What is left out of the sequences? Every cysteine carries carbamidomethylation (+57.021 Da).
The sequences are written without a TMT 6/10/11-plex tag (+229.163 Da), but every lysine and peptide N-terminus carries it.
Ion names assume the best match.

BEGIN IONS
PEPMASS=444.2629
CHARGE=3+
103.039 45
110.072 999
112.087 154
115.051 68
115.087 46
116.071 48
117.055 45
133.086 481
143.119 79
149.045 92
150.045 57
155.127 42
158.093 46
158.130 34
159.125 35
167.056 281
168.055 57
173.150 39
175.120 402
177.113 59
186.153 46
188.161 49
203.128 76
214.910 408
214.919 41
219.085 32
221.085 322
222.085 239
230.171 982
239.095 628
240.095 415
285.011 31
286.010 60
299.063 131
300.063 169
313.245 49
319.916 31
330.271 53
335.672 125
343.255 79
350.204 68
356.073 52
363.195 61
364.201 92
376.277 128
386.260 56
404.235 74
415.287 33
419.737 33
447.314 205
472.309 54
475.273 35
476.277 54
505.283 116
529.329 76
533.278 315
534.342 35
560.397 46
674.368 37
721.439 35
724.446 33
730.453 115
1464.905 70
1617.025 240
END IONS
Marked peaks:
mz,ion
110.072,H immonium
230.171,intact tag
335.672,b4^2
376.277,y1
404.235,b2
447.314,y2
505.283,a3
533.278,b3
560.397,y3
Call: SSEHTLAK
Confidence in the match: 99%
Alternatives: none found
Calculated mass: 1329.7658 Da
Precursor mass error: +0.8 ppm
Matched intensity: 33%
Protein match: DDB1- and CUL4-associated factor 1 (DCAF1, Q9Y4B6)
Location: 717-724
Neutral mass: 1329.767 Da
Residues whose order the peaks leave open: S1-S2

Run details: The material is from Homo sapiens. The sample: strain: iPSC line with NKX2-1 GFP and SFTPC tdTomato reporters; material: iPSC-derived alveolar epithelial type 2 cells; genotype: doxycycline-inducible KRAS G12D in AAVS1; extract: whole proteome; tmt mix: doxycycline vs vehicle. The digest was prepared with trypsin. MS/MS acquired on Q Exactive HF-X. Processing: isotope clusters collapsed and converted to charge 1; other peaks left as measured.